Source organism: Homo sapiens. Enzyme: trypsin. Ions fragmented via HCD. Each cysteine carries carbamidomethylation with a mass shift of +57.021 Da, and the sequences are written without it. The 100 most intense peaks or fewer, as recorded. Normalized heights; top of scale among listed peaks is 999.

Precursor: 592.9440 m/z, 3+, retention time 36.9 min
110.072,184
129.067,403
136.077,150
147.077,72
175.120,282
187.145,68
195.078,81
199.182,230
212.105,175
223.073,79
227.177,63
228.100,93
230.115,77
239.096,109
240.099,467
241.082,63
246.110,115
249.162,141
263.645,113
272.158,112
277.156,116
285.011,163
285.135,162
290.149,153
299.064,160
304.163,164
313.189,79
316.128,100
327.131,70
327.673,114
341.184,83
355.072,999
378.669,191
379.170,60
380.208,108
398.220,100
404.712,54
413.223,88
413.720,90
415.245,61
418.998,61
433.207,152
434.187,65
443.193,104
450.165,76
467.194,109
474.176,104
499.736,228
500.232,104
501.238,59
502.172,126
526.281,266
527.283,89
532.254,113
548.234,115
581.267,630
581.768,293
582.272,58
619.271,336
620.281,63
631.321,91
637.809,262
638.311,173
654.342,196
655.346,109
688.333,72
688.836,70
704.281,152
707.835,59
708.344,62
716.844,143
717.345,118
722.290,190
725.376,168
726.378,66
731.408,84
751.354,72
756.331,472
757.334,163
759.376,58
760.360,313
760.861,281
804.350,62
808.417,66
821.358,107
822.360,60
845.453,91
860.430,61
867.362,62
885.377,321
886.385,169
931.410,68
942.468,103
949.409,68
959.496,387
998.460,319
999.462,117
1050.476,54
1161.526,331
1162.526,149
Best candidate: EQSGTIYLQ[+0.9840]HADEER (confident, 99%)
Modifications: deamidation on Q9
Elemental formula: C74H113N21O30
Calculated monoisotopic mass: 1775.7962 Da
Precursor mass error: +7.8 ppm
Intensity explained: 51%
Backbone bonds with an ion: 13 of 14
Annotation:
581.267,y9^2+
756.331,y6
240.099,b2-18
619.271,y5
1161.526,y9
885.377,y7
998.460,y8
760.360,y13^2+
581.768,y9^2+ M+1
175.120,y1
760.861,y13^2+ M+1
637.809,y10^2+
499.736,y8^2+
378.669,y6^2+
110.072,imm. H
638.311,y10^2+ M+1
886.385,y7 M+1
304.163,y2
757.334,y6 M+1
433.207,y3
136.077,imm. Y
1162.526,y9 M+1
716.844,y12^2+
249.162,int(IY-28)
717.345,y12^2+ M+1
999.462,y8 M+1
277.156,int(IY)
548.234,y4
246.110,int(SGT)
443.193,y7^2+
228.100,int(SGT-18)
230.115,a2
751.354,y13-18^2+
688.333,y11^2+
327.131,b3-18
688.836,y11^2+ M+1
434.187,y7-18^2+
241.082,b2-17
867.362,y7-18
379.170,y6^2+ M+1
707.835,y12-18^2+
582.272,y9^2+ M+2